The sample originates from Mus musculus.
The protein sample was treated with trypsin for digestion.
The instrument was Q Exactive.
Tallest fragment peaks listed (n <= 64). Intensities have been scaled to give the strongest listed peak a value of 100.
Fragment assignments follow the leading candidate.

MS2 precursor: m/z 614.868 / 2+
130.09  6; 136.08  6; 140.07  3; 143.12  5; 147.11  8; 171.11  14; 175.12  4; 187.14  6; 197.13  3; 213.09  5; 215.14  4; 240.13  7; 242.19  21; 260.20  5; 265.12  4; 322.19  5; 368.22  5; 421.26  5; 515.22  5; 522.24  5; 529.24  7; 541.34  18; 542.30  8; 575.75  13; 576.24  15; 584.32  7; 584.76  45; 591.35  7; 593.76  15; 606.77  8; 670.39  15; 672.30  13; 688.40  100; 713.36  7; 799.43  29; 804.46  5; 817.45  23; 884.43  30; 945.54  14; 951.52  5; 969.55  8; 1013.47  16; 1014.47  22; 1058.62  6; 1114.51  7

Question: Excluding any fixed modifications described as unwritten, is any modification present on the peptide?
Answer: Negative.

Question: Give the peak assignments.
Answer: 130.09 = y1-NH3, 143.12 = a2, 147.11 = y1, 171.11 = b2, 242.19 = y2-H2O, 260.20 = y2, 368.22 = b7(2+), 541.34 = b5, 542.30 = internal PPSFI, 591.35 = y5, 670.39 = y6-H2O, 688.40 = y6, 799.43 = y7-H2O, 804.46 = b8-H2O, 817.45 = y7, 945.54 = y8, 951.52 = b9-H2O, 969.55 = b9, 1058.62 = y9

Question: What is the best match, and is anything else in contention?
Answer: VALKEPPSFIK (high)
Another precursor seems to contribute: LTEGNEYVFR (2+, m/z 614.30): 175.12 = y1, 215.14 = b2, 322.19 = y2, 421.26 = y3, 584.32 = y4, 713.36 = y5, 884.43 = y7, 1013.47 = y8